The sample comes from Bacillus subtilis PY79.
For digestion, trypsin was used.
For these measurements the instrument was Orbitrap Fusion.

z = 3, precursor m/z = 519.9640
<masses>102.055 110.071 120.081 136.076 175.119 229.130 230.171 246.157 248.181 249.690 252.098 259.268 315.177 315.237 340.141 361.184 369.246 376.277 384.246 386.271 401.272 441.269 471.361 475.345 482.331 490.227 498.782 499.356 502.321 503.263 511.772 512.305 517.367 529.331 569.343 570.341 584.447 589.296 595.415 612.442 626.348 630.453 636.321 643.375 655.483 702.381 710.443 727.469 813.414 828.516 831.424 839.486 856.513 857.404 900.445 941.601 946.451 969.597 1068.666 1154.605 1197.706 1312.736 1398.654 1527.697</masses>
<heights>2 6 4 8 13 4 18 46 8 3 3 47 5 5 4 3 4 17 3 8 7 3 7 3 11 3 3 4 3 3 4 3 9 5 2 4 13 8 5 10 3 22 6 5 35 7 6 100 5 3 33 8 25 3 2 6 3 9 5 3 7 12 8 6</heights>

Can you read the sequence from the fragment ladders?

A neutral mass of 1556.870 Da follows from the precursor at m/z 519.9640 with charge 3+.

y ladder as read from the C-terminus, with water plus a proton (19.018) as the base:
y1 175.119: +156.101 = R
y2 246.157: +71.038 = A
y3 361.184: +115.027 = a mass that would fit D
y4 490.227: +129.043 = E
y5 589.296: +99.069 = V
y6 702.381: +113.085 = L/I
y7 831.424: +129.043 = E
y8 946.451: +115.027 = a mass that would fit D
Beyond the last y ion, up to the whole peptide (MH+): 611.43 = a stretch of undetermined residues

b ions in order from the N-terminus, measured from a proton (1.007):
b1 386.271: +385.264 = R with the terminal +229.16
b2 499.356: +113.085 = L/I
b3 612.442: +113.086 = L/I
b4 727.469: +115.027 = a mass that would fit D
b5 856.513: +129.044 = E
b6 969.597: +113.084 = L/I
b7 1068.666: +99.069 = V
b8 1197.706: +129.040 = E
b9 1312.736: +115.030 = a mass that would fit D
How far from the last b ion to MH+ minus water? 227.13 = a gap consistent with A + R, or L/I + N, or Q + V

Reading, N- to C-terminus: (+229.16)-RLL{115.027}ELVE{115.030}AR (unresolved stretches are given as masses). L = Leu or Ile.

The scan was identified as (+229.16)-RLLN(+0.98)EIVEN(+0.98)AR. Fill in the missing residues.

- N(+0.98): calculated 115.027, observed 115.027
- N(+0.98): calculated 115.027, observed 115.030
The whole peptide comes to 1556.873 Da, against 1556.870 measured.

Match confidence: high, 99%
Fragment annotation:
- 102.06: imm. E
- 175.12: y1
- 229.13: y2-NH3
- 230.17: intact tag
- 246.16: y2
- 361.18: y3
- 386.27: b1
- 471.36: a2
- 482.33: b2-NH3
- 490.23: y4
- 499.36: b2
- 584.45: a3
- 589.30: y5
- 595.42: b3-NH3
- 612.44: b3
- 702.38: y6
- 710.44: b4-NH3
- 727.47: b4
- 813.41: y7-H2O
- 828.52: a5
- 831.42: y7
- 839.49: b5-NH3
- 856.51: b5
- 941.60: a6
- 946.45: y8
- 969.60: b6
- 1068.67: b7
- 1154.61: y10-H2O
- 1197.71: b8
- 1312.74: b9